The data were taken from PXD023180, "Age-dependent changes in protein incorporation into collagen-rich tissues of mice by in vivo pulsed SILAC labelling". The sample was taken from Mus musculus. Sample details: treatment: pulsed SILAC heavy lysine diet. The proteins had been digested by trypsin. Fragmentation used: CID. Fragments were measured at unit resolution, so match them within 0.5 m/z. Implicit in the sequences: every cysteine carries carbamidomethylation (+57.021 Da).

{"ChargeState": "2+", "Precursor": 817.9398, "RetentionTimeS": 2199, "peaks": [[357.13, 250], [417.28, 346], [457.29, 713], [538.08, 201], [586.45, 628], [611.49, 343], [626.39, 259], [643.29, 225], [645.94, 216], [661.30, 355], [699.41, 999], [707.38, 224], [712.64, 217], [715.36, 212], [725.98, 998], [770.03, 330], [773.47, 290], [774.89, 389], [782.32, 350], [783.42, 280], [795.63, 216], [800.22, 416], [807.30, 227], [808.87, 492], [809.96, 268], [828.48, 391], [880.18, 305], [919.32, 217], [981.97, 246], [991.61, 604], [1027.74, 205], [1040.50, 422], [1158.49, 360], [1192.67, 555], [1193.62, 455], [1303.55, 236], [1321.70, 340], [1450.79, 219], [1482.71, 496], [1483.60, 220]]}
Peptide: ALEESNYELEGK(+6)IK(+6)
Assignment confidence: 0.99
Elemental formula: C59[13C]12H115N17O26
Calculated mass: 1633.8602 Da
Error: +3.0 ppm
Explained intensity: 60%
Bonds covered: 10 of 13
Residues the ladder does not order: S5-N6, G11-I13
Fragment annotation: 457.29 = y4+ | 586.45 = y5+ | 626.39 = b6-H2O+ | 661.30 = y11++ | 699.41 = y6+ | 725.98 = y12++ | 773.47 = y13-H2O++ | 782.32 = y13++ | 807.30 = b7+ | 808.87 = parent-H2O++ | 828.48 = y7+ | 919.32 = b8-NH3+ | 991.61 = y8+ | 1192.67 = y10+ | 1193.62 = y10+ 13C | 1321.70 = y11+ | 1450.79 = y12+ | 1482.71 = b13+ | 1483.60 = b13+ 13C